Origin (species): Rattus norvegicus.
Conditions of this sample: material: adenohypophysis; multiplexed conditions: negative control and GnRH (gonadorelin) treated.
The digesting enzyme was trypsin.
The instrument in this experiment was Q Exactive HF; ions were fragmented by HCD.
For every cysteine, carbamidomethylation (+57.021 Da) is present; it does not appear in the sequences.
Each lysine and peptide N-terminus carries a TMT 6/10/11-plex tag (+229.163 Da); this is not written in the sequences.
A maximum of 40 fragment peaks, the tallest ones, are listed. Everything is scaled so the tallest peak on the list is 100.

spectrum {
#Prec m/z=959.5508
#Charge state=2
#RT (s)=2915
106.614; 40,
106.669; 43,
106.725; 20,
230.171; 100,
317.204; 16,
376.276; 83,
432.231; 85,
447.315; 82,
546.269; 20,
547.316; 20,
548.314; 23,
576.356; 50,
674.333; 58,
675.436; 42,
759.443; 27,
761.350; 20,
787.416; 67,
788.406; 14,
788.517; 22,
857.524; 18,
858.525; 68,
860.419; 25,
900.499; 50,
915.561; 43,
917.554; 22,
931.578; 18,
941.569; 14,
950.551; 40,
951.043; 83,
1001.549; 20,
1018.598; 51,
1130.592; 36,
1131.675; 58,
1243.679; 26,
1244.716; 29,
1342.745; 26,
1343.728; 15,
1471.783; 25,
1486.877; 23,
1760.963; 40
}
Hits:
* SDNQILTEIVEAK | 99%
Modifications: only the fixed ones
Molecular formula: C78[13C]8H146N18[15N]2O28
Share of listed intensity explained: 67%
Backbone bonds with an ion: 12 of 12
Observed mass: 1917.087 Da
Residues whose order the peaks leave open: none
Explained peaks: 376.276 (y1); 447.315 (y2); 576.356 (y3); 788.517 (y5); 917.554 (y6); 1018.598 (y7); 1131.675 (y8); 1486.877 (y11); 317.204 (b1); 432.231 (b2); 546.269 (b3); 674.333 (b4); 787.416 (b5); 900.499 (b6); 1001.549 (b7); 1130.592 (b8); 1243.679 (b9); 1342.745 (b10); 1471.783 (b11); 950.551 (prec-18(2+)); 951.043 (prec-17(2+)); 230.171 (intact tag)